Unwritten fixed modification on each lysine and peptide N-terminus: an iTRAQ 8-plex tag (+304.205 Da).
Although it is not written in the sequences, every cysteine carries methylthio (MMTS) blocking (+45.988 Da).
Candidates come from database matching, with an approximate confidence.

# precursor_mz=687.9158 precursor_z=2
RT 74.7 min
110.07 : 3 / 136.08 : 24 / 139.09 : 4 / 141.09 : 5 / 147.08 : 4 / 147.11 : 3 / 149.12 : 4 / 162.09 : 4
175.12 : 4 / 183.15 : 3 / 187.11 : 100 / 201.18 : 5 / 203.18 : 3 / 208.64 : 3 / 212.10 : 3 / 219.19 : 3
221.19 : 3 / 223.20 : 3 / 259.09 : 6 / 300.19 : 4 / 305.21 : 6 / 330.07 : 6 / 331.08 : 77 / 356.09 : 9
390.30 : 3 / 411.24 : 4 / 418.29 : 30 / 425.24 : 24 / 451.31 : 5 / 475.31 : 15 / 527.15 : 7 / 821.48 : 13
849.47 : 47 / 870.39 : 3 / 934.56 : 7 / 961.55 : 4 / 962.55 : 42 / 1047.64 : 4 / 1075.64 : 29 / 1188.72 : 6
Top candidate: LGPNYLLLPA 0.99
Modifications: only the fixed ones; Formula: C59[13C]7H107N14[15N]O16; Mass error: -4.0 ppm; Share of listed intensity explained: 62%; Cleavages seen: 6 of 9; Observed mass: 1373.817 Da
Explained peaks: 187.11 is y(2)+; 849.47 is b(5)+; 962.55 is b(6)+; 418.29 is b(1)+; 1075.64 is b(7)+; 136.08 is imm. Y; 475.31 is b(2)+; 821.48 is a(5)+; 934.56 is a(6)+; 1188.72 is b(8)+; 300.19 is y(3)+; 1047.64 is a(7)+; 390.30 is a(1)+; 212.10 is PN internal

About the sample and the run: This sample is of Triticum aestivum origin. The proteins had been digested by trypsin. Acquired on Q Exactive HF.